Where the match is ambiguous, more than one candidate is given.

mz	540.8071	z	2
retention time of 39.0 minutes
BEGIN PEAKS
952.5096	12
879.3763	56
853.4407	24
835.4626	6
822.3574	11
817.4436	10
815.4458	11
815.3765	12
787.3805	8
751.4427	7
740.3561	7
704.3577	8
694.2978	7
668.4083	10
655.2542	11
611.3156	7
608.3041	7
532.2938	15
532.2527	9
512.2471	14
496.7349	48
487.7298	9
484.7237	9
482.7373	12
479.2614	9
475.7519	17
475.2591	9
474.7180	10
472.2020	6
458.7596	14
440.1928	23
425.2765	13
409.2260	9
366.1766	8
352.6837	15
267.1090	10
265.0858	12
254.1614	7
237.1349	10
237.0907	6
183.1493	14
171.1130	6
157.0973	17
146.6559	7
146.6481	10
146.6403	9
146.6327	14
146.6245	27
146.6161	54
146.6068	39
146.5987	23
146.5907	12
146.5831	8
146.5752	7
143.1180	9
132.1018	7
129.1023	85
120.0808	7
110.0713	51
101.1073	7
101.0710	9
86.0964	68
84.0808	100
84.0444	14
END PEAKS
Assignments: 84.0808 is Imm-K-NH3 | 86.0964 is Imm-L/I | 110.0713 is Imm-H | 853.4407 is y7 | 532.2938 is parent-NH3 2+ | 84.0444 is Imm-E-H2O | 512.2471 is y4 | 952.5096 is y8 | 475.2591 is b8 2+ | 479.2614 is LEVH internal | 366.1766 is EVH internal | 132.1018 is y1 | 101.1073 is a1 | 611.3156 is y5 | 740.3561 is y6 | 835.4626 is b7
Rank 1: KVLEVHENL
Reliability: 99%
Not ruled out: none
Chemical formula: C48H81N13O15; Calculated monoisotopic mass: 1079.5975 Da; Precursor mass error: +2.0 ppm; Matched intensity: 32%; Backbone bonds with an ion: 7 of 8; From protein: Coiled-coil domain-containing protein 85C (CCDC85C, A6NKD9); Neutral mass: 1079.600 Da; Residues whose order the peaks leave open: H6-E7

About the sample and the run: The analysed material came from Homo sapiens. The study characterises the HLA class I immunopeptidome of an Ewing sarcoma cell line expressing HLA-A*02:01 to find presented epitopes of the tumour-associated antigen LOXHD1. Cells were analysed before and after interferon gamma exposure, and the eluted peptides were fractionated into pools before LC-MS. The analysis was done without digesting the sample with a protease. Run on Orbitrap Fusion, fragmented with HCD.